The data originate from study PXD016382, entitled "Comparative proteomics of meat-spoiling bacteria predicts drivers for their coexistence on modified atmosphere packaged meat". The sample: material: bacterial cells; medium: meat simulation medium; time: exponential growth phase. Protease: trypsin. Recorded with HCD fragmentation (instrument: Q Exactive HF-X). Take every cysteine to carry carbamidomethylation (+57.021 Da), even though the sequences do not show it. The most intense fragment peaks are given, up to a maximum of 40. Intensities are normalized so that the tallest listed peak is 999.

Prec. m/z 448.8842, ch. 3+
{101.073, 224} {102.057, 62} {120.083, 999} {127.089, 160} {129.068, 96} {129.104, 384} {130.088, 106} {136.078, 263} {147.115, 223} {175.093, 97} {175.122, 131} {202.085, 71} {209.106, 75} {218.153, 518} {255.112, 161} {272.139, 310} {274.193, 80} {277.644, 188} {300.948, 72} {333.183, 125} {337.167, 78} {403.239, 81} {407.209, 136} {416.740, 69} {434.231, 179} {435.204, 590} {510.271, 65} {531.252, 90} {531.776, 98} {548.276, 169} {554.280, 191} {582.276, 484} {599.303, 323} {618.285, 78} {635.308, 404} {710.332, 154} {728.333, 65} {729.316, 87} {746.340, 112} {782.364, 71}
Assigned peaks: y1 +K = 147.115, y2 +A = 218.153, y3 +D = 333.183, y4 +T = 434.231, y5 +N = 548.276, y6 +S = 635.308, b2 +DR = 272.139, b3 +Y = 435.204, b4 +F = 582.276, b5 +Q = 710.332, y1-H2O = 129.104, y1-NH3 = 130.088, y4-NH3++ = 209.106, y5-NH3 = 531.252, y6-NH3 = 618.285, y7-NH3 = 746.340, b2-NH3 = 255.112, a3 = 407.209, a4 = 554.280, internal-SN = 202.085, Q immonium = 101.073, F immonium = 120.083, Y immonium = 136.078
Best candidate: DRYFQSNTDAK (confident, 99%)
Mods: none; Precursor error: +15.0 ppm; Cleavages seen: 9 of 10; From protein: Inosine-5'-monophosphate dehydrogenase (guaB, A0A1D2KFH5); Location: 403-413; Protein's organism: Brochothrix thermosphacta; Neutral mass: 1343.631 Da